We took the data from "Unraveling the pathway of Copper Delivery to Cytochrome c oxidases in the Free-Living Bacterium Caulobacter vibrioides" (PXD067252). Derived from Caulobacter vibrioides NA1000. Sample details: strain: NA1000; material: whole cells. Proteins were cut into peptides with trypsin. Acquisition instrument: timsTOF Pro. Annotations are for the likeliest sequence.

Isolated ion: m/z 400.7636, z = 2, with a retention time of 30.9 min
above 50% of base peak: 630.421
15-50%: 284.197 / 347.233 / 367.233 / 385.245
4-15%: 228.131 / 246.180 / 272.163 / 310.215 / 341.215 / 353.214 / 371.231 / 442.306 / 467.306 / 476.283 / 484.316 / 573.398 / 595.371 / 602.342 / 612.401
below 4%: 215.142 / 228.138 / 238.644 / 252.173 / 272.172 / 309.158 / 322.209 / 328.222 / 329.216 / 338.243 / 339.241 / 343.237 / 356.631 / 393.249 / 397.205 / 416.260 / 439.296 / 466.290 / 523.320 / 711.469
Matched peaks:
228.13 b3
246.18 y2
284.20 int GLI
310.22 int LIT-H2O
328.22 int LIT
329.22 y3-H2O
341.22 b4
347.23 y3
385.25 int GLIT
442.31 y4-H2O
573.40 y5
612.40 y6-H2O
630.42 y6
711.47 y7-H2O
Best hit: AVGLITVK, very strong, 98%
Elemental formula: C37H69N9O10 | Cleavages seen: 5 of 7 | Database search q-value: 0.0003 | Protein's organism: Caulobacter vibrioides | Precursor neutral mass: 799.513 Da